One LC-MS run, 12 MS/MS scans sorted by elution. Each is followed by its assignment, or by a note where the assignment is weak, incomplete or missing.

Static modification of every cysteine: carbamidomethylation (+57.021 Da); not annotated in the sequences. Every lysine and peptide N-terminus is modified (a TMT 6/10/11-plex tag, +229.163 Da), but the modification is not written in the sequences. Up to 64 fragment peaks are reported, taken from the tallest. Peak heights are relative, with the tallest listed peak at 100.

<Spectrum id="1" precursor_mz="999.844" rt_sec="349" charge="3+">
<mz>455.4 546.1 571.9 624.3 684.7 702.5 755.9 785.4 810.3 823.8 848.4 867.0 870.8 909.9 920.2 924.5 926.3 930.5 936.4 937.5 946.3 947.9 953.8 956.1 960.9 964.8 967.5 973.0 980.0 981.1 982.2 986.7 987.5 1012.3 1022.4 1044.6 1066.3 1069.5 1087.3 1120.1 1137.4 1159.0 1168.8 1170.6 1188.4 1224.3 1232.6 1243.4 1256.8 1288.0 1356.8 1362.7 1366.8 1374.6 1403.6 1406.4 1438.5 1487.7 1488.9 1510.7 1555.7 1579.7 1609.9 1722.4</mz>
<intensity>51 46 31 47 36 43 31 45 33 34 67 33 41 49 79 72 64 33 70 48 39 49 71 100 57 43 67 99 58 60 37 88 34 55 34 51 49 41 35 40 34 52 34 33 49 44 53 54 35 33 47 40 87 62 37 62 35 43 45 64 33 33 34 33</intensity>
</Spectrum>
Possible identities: no reliable match

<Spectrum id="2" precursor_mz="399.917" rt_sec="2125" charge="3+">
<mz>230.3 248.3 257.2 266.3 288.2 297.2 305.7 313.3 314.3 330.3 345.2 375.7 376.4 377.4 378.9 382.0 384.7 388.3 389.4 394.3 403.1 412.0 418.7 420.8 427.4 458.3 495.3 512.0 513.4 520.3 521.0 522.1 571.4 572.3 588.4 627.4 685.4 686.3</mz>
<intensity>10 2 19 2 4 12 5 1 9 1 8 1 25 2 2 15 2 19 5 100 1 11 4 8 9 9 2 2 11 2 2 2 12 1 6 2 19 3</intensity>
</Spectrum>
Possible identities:
1. STGLPHK (prob. 20%)
2. STGIPHK (prob. 20%)
The sequence fits with Ile and with Leu.
Peaks accounted for (best match):
- 376.4: y1+
- 513.4: y2+
- 257.2: y2++
- 305.7: y3++
- 588.4: b4+
- 685.4: b5+
- 412.0: b6++
- 394.3: p-H2O+++
- 377.4: y1+ iso1
- 686.3: b5+ iso1

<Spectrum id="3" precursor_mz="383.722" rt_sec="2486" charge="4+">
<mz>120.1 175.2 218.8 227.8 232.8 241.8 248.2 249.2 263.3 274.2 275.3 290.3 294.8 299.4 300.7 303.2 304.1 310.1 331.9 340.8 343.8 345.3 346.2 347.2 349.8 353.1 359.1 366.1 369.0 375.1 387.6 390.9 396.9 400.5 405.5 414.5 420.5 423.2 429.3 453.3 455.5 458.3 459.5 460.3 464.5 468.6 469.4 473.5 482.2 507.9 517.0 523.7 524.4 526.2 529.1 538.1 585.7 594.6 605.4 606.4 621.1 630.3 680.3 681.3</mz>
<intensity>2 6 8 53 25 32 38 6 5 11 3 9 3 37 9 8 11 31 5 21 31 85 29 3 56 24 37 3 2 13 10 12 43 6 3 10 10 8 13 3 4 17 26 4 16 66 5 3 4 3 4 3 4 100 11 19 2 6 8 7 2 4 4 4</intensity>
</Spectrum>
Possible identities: unassigned

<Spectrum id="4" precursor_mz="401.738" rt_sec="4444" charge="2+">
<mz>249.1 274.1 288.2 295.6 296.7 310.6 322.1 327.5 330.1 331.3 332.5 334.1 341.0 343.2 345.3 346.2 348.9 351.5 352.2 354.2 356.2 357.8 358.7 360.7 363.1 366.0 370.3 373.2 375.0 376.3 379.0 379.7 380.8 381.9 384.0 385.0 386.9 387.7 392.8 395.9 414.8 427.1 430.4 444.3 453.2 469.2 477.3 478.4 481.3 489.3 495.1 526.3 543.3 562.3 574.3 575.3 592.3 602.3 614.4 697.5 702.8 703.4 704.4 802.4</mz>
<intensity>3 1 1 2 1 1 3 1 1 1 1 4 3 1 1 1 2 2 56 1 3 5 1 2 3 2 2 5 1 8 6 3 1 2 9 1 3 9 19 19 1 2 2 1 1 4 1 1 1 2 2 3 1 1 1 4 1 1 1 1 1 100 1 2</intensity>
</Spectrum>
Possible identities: none found

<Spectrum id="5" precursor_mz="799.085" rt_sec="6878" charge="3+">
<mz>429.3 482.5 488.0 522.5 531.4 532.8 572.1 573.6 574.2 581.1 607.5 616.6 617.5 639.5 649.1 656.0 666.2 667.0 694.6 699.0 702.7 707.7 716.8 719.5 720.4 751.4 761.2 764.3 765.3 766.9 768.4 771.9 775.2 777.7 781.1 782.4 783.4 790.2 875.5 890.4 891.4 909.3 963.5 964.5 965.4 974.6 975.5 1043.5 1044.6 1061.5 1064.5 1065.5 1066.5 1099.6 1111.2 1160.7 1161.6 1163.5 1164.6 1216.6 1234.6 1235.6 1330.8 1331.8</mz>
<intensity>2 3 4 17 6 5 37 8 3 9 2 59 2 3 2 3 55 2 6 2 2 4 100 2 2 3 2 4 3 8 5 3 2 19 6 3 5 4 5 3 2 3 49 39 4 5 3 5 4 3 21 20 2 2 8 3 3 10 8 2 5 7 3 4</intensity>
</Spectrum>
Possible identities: not identified

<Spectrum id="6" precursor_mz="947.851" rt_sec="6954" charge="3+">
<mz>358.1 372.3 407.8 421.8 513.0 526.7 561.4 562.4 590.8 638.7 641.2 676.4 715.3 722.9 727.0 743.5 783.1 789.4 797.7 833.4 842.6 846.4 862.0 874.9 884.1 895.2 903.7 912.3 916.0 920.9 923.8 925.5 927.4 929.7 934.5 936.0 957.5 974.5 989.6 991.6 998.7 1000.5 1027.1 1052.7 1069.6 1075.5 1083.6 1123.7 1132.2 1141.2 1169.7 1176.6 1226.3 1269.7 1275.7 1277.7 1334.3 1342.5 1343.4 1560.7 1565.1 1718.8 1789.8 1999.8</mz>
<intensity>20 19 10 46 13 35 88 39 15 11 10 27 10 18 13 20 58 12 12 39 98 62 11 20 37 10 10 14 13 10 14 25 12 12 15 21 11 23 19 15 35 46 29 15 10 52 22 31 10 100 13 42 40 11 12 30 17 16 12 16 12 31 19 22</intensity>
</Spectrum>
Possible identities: no reliable match

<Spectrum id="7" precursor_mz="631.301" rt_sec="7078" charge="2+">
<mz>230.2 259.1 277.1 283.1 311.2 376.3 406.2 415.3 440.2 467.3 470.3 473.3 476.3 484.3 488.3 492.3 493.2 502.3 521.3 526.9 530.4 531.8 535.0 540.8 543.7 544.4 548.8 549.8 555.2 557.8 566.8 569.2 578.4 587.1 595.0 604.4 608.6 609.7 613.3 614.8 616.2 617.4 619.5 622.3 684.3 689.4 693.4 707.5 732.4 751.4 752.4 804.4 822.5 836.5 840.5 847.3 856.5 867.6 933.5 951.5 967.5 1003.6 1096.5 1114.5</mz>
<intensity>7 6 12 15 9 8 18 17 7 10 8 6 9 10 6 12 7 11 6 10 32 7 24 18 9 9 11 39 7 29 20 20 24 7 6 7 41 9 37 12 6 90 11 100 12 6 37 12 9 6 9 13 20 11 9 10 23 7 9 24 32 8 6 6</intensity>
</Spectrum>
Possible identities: unassigned

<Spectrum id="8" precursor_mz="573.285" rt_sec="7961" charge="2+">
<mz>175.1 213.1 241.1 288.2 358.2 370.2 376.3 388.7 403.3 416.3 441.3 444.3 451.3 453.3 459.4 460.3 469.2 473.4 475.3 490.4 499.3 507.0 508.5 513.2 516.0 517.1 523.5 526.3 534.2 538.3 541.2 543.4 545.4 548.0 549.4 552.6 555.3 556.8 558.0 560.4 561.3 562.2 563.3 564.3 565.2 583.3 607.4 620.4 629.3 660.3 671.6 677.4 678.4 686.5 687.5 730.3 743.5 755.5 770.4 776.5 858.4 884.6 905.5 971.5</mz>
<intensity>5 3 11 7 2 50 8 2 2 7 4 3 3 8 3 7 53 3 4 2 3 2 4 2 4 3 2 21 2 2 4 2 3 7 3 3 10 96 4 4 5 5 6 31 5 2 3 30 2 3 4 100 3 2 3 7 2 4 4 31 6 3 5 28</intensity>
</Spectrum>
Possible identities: unknown

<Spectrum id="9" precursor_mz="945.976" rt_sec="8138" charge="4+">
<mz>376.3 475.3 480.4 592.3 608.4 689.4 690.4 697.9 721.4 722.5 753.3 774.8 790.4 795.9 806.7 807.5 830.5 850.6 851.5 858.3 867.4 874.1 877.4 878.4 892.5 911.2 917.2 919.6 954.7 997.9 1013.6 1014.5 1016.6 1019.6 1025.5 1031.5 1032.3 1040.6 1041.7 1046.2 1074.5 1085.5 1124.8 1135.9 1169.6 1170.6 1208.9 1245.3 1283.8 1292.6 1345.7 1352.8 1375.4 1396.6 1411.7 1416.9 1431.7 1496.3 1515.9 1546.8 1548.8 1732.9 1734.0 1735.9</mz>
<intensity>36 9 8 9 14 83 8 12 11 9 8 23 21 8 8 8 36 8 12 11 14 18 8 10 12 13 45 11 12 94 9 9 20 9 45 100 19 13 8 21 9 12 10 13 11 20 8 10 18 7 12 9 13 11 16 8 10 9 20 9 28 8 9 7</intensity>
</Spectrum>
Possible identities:
1. MVDENCVGFDHTVKPVSDMELETPTDK (prob. 99%)
Share of listed intensity explained: 56%
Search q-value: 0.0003
Protein: Multifunctional protein CAD (CAD, P27708)
Peaks accounted for:
- 376.3: y1+
- 592.3: y3+
- 689.4: y4+
- 790.4: y5+
- 919.6: y6+
- 1292.6: y9+
- 1074.5: y15++
- 1124.8: y16++
- 795.9: y17+++
- 1352.8: y20++
- 1396.6: b10+
- 867.4: b13++
- 1046.2: b14++
- 697.9: b14+++
- 1245.3: b18++
- 830.5: b18+++
- 1375.4: b20++
- 917.2: b20+++
- 1431.7: b21++
- 1496.3: b22++
- 997.9: b22+++
- 1546.8: b23++
- 1031.5: b23+++
- 1014.5: y7-H2O+
- 858.3: b13-H2O++
- 1085.5: b15-H2O++
- 690.4: y4+ iso1

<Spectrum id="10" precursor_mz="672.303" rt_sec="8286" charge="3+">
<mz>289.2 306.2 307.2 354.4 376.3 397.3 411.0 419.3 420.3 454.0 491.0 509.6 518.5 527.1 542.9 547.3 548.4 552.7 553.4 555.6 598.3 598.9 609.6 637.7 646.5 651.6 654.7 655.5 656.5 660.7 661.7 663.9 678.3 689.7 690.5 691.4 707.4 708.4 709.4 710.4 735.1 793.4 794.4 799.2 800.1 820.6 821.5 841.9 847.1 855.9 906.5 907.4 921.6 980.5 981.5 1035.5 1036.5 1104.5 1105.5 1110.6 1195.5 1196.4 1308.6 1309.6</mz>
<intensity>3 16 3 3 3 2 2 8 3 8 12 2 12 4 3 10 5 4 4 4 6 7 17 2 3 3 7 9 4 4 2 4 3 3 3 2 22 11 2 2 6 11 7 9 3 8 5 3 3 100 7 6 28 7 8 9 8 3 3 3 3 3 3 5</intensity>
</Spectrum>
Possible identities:
1. DM(ox)GEDLECLCQIMR (prob. 99%)
Share of listed intensity explained: 39%
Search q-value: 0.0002
Protein: Eukaryotic translation initiation factor 4 gamma 2 (EIF4G2, P78344)
Peaks accounted for:
- 306.2: y2+
- 419.3: y3+
- 547.3: y4+
- 707.4: y5+
- 820.6: y6+
- 980.5: y7+
- 491.0: y7++
- 678.3: b4+
- 793.4: b5+
- 906.5: b6+
- 454.0: b6++
- 1035.5: b7+
- 518.5: b7++
- 1195.5: b8+
- 598.3: b8++
- 1308.6: b9+
- 799.2: b11++
- 289.2: y2-NH3+
- 420.3: y3+ iso1
- 548.4: y4+ iso1
- 708.4: y5+ iso1
- 794.4: b5+ iso1
- 821.5: y6+ iso1

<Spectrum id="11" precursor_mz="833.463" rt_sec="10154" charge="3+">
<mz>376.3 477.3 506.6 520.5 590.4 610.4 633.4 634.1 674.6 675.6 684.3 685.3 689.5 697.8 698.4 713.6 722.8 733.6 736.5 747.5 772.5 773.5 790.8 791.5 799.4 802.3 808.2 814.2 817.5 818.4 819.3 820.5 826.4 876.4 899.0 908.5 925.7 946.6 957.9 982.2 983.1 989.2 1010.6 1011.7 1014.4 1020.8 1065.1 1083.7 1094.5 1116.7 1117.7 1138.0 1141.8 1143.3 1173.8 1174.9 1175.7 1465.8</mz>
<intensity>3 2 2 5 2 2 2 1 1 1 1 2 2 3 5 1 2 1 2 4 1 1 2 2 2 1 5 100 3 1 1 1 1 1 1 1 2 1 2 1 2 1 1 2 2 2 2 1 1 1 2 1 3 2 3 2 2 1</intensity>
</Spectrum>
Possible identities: no peptide assigned

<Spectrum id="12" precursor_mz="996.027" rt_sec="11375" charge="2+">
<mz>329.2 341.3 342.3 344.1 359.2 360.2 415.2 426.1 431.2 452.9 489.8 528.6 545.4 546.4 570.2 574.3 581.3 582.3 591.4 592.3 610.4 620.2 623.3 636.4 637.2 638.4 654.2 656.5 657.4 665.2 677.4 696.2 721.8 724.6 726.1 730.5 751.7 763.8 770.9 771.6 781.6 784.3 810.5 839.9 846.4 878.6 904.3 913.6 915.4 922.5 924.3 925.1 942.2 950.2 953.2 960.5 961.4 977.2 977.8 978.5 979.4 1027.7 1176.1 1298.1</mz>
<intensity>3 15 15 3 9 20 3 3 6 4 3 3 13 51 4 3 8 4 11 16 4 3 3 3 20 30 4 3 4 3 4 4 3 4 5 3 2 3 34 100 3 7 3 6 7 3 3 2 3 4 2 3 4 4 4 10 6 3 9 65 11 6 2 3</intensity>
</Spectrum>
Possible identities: unassigned

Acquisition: Sampled organism(s): Homo sapiens. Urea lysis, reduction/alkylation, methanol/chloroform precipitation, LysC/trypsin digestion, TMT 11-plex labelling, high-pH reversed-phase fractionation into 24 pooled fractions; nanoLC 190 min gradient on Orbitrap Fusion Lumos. Conditions of this sample: run type: fraction series; strain: Jurkat; material: cells; health: T-cell acute lymphoblastic leukemia cell line; time: 4 hours; tmt channels: vehicle (DMSO) x3, ALV1 1 µM, ALV2 1 µM; fraction: 7. Proteins were digested with trypsin. Spectra were acquired by CID fragmentation; the instrument was Orbitrap Fusion Lumos. Expect fragment mass errors of up to 0.5 m/z.